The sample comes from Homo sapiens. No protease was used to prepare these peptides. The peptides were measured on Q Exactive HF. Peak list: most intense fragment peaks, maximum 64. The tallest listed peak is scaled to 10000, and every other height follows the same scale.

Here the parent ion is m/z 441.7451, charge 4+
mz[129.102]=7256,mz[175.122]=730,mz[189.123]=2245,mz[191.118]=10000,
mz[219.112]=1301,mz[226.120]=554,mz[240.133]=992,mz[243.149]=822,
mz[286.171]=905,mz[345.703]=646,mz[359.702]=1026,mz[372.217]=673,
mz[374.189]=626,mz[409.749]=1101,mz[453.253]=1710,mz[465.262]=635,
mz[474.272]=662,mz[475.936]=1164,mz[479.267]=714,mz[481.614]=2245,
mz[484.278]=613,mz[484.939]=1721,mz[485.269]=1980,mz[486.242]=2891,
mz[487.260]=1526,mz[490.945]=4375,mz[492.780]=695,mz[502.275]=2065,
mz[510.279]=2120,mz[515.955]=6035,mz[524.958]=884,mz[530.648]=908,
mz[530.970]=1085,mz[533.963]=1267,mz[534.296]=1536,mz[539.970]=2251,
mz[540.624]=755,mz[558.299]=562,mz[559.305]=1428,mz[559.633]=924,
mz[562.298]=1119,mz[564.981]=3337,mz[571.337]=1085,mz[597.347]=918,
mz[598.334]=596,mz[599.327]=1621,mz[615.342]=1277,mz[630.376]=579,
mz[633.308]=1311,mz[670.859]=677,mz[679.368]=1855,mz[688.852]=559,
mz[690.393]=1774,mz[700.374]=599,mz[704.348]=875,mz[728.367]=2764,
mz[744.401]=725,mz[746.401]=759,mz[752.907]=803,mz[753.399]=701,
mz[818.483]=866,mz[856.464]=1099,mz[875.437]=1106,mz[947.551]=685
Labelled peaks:
  189.123 y2
  562.298 y5
  690.393 y6
  345.703 y6^2
  818.483 y7
  409.749 y7^2
  947.551 y8
  474.272 y8^2
  515.955 y13^3
  564.981 y14^3
  219.112 b2
  704.348 b6
  465.262 y8-18^2
  191.118 a2
  485.269 int. NIEK
  486.242 int. SRQN
Top candidate: AFSRQNIEKKMNKLG, 99%
Modifications: none; Formula: C76H130N24O22S; Monoisotopic mass: 1762.9512 Da; Precursor error: +0.0 ppm; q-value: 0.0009; Protein: Caveolae-associated protein 2 (CAVIN2, O95810); Protein's organism: Homo sapiens; Precursor neutral mass: 1762.951 Da; Order not shown by the fragments: S3-N6, M11-K13, L14-G15